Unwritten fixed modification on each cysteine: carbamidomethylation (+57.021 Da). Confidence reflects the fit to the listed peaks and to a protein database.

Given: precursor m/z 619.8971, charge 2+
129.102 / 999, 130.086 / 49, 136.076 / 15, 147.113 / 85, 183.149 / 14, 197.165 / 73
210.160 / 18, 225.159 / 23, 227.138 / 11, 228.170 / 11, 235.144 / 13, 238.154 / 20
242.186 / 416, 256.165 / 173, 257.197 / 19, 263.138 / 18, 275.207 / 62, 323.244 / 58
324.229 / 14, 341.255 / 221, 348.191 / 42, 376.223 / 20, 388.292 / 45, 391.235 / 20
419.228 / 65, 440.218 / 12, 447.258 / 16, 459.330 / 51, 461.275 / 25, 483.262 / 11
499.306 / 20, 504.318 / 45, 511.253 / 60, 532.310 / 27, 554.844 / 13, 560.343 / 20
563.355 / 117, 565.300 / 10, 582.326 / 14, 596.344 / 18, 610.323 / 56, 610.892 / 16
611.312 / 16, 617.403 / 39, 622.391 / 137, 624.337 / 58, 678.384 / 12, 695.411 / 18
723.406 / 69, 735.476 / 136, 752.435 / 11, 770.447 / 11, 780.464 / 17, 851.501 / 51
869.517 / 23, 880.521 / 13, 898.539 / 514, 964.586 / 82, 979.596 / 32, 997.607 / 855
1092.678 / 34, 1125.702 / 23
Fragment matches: y1 (147.113) | y2 (275.207) | y3 (388.292) | y4 (459.330) | y5 (622.391) | y6 (735.476) | y7 (898.539) | y8 (997.607) | y8²⁺ (499.306) | y9 (1125.702) | y9²⁺ (563.355) | b2 (242.186) | b3 (341.255) | b4 (504.318) | b5 (617.403) | b6 (780.464) | b7 (851.501) | b8 (964.586) | b9 (1092.678) | y1-H2O (129.102) | y1-NH3 (130.086) | y2-H2O (257.197) | y9-NH3²⁺ (554.844) | b2-NH3 (225.159) | b3-H2O (323.244) | b3-NH3 (324.229) | precursor-H2O²⁺ (610.892) | internal-KV (228.170) | internal-VY-CO (235.144) | internal-VY (263.138) | internal-IYA (348.191) | internal-VYI (376.223) | internal-KVY (391.235) | internal-YIY (440.218) | internal-IYAL (461.275) | internal-YIYA (511.253) | immonium Y (136.076)
Peptide: IKVYIYALKK, probability 99%
Mods: none; Formula: C62H103N13O13; Calculated monoisotopic mass: 1237.7798 Da; Organism: Homo sapiens; Observed mass: 1237.780 Da; Residues whose order the peaks leave open: none

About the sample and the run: The sample analysed here came from Homo sapiens. The sample was digested using trypsin. Fragmentation | HCD.